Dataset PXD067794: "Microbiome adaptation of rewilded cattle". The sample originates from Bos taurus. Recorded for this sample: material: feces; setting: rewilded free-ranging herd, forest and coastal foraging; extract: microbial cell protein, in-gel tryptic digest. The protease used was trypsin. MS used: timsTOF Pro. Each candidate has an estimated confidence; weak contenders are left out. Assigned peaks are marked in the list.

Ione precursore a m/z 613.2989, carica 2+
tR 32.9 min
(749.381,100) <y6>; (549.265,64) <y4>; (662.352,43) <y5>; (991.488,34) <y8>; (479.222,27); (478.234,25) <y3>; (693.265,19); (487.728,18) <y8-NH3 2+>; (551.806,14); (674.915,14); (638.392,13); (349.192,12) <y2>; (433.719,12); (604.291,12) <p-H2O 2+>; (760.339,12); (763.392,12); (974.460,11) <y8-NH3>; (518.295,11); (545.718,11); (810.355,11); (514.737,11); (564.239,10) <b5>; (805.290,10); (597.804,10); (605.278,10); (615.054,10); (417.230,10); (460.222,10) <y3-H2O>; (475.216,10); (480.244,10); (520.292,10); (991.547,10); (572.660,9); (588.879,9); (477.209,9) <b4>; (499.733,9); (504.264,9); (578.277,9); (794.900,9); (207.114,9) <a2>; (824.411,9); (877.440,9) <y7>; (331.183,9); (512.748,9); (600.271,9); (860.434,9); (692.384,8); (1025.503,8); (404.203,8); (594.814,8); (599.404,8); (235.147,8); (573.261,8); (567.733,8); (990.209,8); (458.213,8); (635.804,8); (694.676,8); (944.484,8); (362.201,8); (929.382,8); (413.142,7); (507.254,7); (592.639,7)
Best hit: SFNQSLAEW[+15.9949]K
Estimated probability: 75%
Could also be: something unlisted [25%]